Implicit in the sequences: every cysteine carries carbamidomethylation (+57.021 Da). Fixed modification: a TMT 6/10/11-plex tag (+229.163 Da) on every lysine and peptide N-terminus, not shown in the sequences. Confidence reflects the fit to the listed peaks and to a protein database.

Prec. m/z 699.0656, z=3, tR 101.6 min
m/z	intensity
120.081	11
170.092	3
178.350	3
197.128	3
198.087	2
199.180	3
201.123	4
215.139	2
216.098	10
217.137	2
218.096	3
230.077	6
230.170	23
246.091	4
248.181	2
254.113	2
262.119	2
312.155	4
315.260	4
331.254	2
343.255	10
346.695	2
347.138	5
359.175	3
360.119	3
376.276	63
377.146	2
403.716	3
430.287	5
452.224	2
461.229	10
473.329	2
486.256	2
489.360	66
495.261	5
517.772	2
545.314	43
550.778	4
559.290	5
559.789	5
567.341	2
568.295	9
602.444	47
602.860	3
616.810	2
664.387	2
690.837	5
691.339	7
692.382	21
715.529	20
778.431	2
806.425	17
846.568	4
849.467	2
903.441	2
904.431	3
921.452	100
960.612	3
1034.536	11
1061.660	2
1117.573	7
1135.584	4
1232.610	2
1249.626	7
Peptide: LSDFNDITNMLLLK (prob. 99%)
PTMs: only the fixed ones
Chemical formula: C89[13C]8H161N19[15N]2O27S
Theoretical neutral mass: 2094.1801 Da
Matched intensity: 84%
Cleavages seen: 13 of 13
Source protein: DNA-dependent protein kinase catalytic subunit (PRKDC, P78527)
Position in protein: 3656-3669
Taxon: Homo sapiens
Observed mass: 2094.175 Da
Peak assignments: 120.081 -> F immonium, 197.128 -> IT-18 internal, 198.087 -> TN-18 internal, 215.139 -> IT internal, 216.098 -> TN internal, 218.096 -> NM-28 internal, 230.077 -> ND internal, 230.170 -> intact tag, 246.091 -> NM internal, 262.119 -> FN internal, 315.260 -> a1, 343.255 -> b1, 347.138 -> TNM internal, 359.175 -> NML internal, 376.276 -> y1, 377.146 -> DFN internal, 430.287 -> b2, 489.360 -> y2, 545.314 -> b3, 602.444 -> y3, 664.387 -> a4, 692.382 -> b4, 715.529 -> y4, 778.431 -> a5, 806.425 -> b5, 846.568 -> y5, 903.441 -> b6-18, 904.431 -> b6-17, 921.452 -> b6, 960.612 -> y6, 1034.536 -> b7, 1061.660 -> y7, 1117.573 -> b8-18, 1135.584 -> b8, 1232.610 -> b9-17, 1249.626 -> b9

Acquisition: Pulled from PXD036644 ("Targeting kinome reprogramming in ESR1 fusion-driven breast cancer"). Organisms in this study: Homo sapiens and Mus musculus. Proteolysis: trypsin. The instrument in this experiment was LTQ Orbitrap; ions were fragmented by HCD.